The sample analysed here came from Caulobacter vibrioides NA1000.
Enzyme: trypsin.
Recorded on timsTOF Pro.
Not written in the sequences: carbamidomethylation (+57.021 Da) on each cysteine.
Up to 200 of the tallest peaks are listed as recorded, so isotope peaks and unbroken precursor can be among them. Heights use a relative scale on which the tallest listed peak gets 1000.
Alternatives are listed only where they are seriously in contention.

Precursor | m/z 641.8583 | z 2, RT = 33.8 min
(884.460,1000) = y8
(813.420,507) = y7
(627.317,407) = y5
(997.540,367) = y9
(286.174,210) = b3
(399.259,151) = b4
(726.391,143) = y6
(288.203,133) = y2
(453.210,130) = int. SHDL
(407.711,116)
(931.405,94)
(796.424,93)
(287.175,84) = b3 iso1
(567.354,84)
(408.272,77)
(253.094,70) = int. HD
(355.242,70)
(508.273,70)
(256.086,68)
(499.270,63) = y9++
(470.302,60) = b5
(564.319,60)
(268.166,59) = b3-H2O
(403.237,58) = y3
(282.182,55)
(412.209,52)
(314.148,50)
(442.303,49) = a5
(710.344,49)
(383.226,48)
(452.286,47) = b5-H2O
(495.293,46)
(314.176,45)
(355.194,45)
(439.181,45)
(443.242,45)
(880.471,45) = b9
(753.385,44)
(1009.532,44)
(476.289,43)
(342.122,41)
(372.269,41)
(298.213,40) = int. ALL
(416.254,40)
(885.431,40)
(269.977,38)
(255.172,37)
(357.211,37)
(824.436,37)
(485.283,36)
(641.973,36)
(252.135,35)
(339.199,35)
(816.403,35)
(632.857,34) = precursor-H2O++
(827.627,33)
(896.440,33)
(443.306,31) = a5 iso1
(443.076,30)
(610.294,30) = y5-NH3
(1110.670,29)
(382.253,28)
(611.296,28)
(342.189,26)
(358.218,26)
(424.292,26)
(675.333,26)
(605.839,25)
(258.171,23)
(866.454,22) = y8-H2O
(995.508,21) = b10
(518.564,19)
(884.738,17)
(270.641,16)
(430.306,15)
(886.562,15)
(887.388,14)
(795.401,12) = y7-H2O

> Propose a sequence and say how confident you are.
- TALLASVSHDLR [confident]

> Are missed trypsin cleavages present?
Zero missed sites.